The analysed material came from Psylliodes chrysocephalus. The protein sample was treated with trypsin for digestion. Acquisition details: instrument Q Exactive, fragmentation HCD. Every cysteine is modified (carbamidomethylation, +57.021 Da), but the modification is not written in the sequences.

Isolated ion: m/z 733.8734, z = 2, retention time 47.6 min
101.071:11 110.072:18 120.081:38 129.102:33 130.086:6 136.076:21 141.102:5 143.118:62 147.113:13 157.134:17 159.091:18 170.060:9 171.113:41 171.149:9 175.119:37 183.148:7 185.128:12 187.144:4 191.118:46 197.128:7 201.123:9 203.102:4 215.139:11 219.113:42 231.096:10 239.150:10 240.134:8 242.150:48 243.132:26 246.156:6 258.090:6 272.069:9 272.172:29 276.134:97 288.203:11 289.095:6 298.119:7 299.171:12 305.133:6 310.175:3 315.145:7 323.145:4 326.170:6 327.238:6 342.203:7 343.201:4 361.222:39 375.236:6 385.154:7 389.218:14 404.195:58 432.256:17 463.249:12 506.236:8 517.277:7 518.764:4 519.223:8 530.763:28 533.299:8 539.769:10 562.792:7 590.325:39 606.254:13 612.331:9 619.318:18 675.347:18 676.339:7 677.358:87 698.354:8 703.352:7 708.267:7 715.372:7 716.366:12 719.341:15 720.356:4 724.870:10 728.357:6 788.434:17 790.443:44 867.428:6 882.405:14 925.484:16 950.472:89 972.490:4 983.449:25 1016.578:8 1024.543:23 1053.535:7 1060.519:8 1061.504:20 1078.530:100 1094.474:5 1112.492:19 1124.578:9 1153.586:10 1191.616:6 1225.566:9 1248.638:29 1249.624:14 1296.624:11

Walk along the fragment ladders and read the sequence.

The uncharged mass of the precursor at m/z 733.8734 (2+) is 1465.732 Da.

For the y series, read from the C-terminus and start from water plus a proton (19.018):
y1 175.119: +156.101 = R
y2 288.203: +113.084 = L/I
y3 375.236: +87.033 = S
y4 432.256: +57.020 = G
y5 533.299: +101.043 = T
y6 590.325: +57.026 = G
y7 677.358: +87.033 = S
y8 790.443: +113.085 = L/I
y9 950.472: +160.029 = C(+57.02)
y10 1078.530: +128.058 = Q
y11 1191.616: +113.086 = L/I
y12 1248.638: +57.022 = G
Difference between MH+ and the last y ion: 218.10 = possibly A + F

b series, N-terminal end first, starting from the mass of a proton (1.007):
b2 219.113: +218.106 = possibly A + F
b3 276.134: +57.021 = G
b4 389.218: +113.084 = L/I
b5 517.277: +128.059 = Q

These singly charged ions give only part of the sequence: [gap 218.106]GLQCLSGTGSLR. L stands for leucine or isoleucine, which have the same mass.

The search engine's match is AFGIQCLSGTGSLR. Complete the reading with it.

218.106: AF, 218.106 by calculation
Total: 1465.735 Da calculated, 1465.732 Da from the precursor.

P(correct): 99%
Labelled peaks:
ion	m/z
y10	1078.530
b3	276.134
y9	950.472
y7	677.358
a2	191.118
y8	790.443
b2	219.113
y6	590.325
a4	361.222
Imm-F	120.081
y1	175.119
y12	1248.638
y10-18(2+)	530.763
y10-17	1061.504
y4	432.256
b4	389.218
internal-GIQ	299.171
Imm-Q	101.071
y2	288.203
y10(2+)	539.769
precursor-18(2+)	724.870
internal-LS	201.123
y5	533.299
y13(2+)	698.354
y10-18	1060.519
b5	517.277
y3	375.236
y11	1191.616
internal-QC	289.095
Apparently also in the isolation window: AVALETYLSDPCK (2+, m/z 733.86): y1 147.113, b2 171.113, b3 242.150, y3 404.195, y4 519.223, y5 606.254, y6 719.341, y7 882.405, y8 983.449, y9 1112.492